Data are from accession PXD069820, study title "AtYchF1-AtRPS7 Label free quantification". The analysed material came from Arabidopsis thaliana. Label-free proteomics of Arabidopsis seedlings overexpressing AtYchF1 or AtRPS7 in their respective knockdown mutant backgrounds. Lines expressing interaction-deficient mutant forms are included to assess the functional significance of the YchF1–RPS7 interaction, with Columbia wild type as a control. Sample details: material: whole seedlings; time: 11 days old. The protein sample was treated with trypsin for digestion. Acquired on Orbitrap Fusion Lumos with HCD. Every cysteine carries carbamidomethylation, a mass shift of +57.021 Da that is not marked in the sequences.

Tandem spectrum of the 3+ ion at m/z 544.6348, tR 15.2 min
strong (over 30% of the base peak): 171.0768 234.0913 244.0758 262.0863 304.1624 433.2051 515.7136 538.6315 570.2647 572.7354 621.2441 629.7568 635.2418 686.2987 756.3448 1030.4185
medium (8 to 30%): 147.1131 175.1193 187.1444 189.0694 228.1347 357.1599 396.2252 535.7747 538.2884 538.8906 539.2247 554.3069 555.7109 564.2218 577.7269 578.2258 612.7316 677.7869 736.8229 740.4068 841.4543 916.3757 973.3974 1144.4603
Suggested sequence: DTLKVPHTSVGGGHVK (confidence 90%)
Chemical formula: C71H118N22O22
Precursor mass error: +2.1 ppm
Bond coverage: 5 of 15
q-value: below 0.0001
From protein: F17A17.37 protein (ATHA2-1, Q9SFB1)
Residues: 304-319
Neutral mass: 1630.883 Da
Order not shown by the fragments: D1-V5, P6-H7, S9-V10, G11-V15
Fragment assignments:
147.1131,y1
396.2252,b7 2+
538.2884,y11 2+
538.6315,prec-H2O 3+
554.3069,y6
740.4068,y8
841.4543,y9
Likely interfering peptide: CTINNGGCWHEER [z=3] - y1 175.1193, b2 262.0863, y2 304.1624, y3 433.2051, y4 570.2647, y5 756.3448, y6 916.3757, y7 973.3974, y8 1030.4185, y9 1144.4603